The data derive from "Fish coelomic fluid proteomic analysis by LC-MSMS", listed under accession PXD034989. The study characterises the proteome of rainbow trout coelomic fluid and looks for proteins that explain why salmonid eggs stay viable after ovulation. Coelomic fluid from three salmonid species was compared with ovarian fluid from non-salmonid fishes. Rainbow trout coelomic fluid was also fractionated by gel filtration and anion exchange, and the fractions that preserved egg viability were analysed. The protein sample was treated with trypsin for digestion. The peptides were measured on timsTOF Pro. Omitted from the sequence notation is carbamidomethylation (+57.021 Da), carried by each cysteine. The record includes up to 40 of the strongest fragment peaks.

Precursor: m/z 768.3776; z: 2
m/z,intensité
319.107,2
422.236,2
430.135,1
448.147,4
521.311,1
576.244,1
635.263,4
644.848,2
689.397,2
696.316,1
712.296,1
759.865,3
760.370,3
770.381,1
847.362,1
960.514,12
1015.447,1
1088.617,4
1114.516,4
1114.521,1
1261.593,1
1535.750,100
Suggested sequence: CSAEKPSSPAVFQK - 0.99
Modifications: only the fixed ones
Formula: C66H106N18O22S
Theoretical neutral mass: 1534.7450 Da
Precursor mass error: -2.8 ppm
Matched intensity: 93%
Backbone bonds with an ion: 8 of 13
Ion assignments: 319.107 = b3; 422.236 = y3; 430.135 = b4-H2O; 448.147 = b4; 521.311 = y4; 576.244 = b5; 644.848 = y12²⁺; 689.397 = y6; 759.865 = precursor-NH3²⁺; 760.370 = precursor-NH3²⁺+i; 847.362 = b8; 960.514 = y9; 1015.447 = b10; 1088.617 = y10; 1114.521 = b11; 1261.593 = b12; 1535.750 = precursor